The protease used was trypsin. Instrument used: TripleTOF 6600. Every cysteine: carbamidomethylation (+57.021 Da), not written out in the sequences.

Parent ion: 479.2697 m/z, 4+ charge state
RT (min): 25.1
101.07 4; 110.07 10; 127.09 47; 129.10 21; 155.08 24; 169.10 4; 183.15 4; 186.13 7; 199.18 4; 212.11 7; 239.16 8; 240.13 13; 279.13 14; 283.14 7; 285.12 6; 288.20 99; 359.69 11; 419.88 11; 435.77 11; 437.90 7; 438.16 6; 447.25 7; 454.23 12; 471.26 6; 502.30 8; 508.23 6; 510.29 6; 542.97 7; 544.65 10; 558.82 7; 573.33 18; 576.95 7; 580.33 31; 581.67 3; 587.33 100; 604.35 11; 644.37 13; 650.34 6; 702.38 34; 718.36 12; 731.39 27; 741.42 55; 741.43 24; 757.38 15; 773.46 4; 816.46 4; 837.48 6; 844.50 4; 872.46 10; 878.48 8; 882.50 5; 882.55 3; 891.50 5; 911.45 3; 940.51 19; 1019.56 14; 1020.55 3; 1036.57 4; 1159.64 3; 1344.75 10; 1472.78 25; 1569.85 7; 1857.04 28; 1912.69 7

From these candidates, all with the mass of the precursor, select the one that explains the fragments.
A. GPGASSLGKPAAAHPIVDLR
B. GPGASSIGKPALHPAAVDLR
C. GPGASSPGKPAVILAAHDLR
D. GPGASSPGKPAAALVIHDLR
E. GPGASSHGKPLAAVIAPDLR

Option B.

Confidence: 99%
Peak labels: b13²⁺ = 587.33, y2 = 288.20, a2 = 127.09, y11²⁺ = 580.33, y19 = 1857.04, b2 = 155.08, y7 = 741.43, y5 = 573.33, b12-NH3 = 1019.56, y6 = 644.37, PAAVD internal = 454.23, y13 = 1344.75, imm(H) = 110.07, y16³⁺ = 544.65, y8 = 878.48, y4 = 502.30, GK internal = 186.13, b4 = 283.14, b12-NH3²⁺ = 510.29, PA internal = 169.10, y16²⁺ = 816.46, b12 = 1036.57, y11 = 1159.64